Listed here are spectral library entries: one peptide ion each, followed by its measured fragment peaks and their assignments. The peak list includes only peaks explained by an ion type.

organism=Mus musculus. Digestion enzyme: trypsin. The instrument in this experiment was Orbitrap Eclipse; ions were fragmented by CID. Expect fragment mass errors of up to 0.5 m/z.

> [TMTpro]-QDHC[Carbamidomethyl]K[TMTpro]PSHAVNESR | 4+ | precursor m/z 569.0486
261.95, 48% [y2]
343.29, 21% [b3²⁺]
423.22, 31% [b4²⁺]
488.08, 18% [b7³⁺ or y4-NH3]
498.55, 18% [y9²⁺]
548.28, 62% [b2]
549.41, 20% [b2+i]
604.22, 24% [y5]
639.79, 47% [b5²⁺]
671.45, 100% [b12³⁺]
675.15, 52% [y6]
714.86, 42% [y10²⁺]
812.31, 12% [y7]
996.51, 28% [y9]
997.44, 14% [y9+i]
Conf.: 99%